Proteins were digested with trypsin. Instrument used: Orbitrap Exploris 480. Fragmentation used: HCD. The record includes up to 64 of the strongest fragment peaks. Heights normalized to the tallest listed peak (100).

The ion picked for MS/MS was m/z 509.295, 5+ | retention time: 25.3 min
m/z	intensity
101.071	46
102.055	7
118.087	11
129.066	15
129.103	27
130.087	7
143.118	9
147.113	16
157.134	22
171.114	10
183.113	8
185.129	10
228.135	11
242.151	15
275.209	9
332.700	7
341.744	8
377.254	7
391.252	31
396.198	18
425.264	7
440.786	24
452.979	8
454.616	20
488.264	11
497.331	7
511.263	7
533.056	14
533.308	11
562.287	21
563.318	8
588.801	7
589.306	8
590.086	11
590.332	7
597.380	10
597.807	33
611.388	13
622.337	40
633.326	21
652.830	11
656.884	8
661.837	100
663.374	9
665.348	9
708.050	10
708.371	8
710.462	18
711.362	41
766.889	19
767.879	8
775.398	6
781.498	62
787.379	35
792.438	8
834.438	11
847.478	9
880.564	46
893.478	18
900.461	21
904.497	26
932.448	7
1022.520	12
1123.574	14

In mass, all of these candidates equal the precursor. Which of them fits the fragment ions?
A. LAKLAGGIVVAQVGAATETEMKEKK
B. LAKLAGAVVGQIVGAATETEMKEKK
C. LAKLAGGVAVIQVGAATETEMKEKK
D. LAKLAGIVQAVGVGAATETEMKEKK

C, that is, LAKLAGGVAVIQVGAATETEMKEKK. b and y ions matched in the spectrum: 16 for A, 15 for B, 20 for C and 13 for D.

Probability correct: 99%
Annotated peaks: 147.113 (y1 +K) | 275.209 (y2 +K) | 792.438 (y6) | 893.478 (y7 +T) | 1022.520 (y8 +E) | 1123.574 (y9 +T) | 562.287 (y9^2) | 597.807 (y10^2 +A) | 633.326 (y11^2 +A) | 661.837 (y12^2 +G) | 711.362 (y13^2 +V) | 775.398 (y14^2 +Q) | 185.129 (b2 +LA) | 611.388 (b7) | 710.462 (b8 +V) | 781.498 (b9 +A) | 391.252 (b9^2) | 880.564 (b10 +V) | 440.786 (b10^2) | 497.331 (b11^2 +I) | 129.103 (y1-H2O) | 130.087 (y1-NH3) | 588.801 (y10-H2O^2) | 652.830 (y12-H2O^2) | 766.889 (y14-NH3^2) | 157.134 (a2) | 129.066 (AG internal) | 143.118 (VA-CO internal) | 171.114 (VA internal) | 228.135 (QV internal) | 242.151 (IQ internal) | 101.071 (immonium Q) | 102.055 (immonium E) | 589.306 (y10-H2O^2 isotope)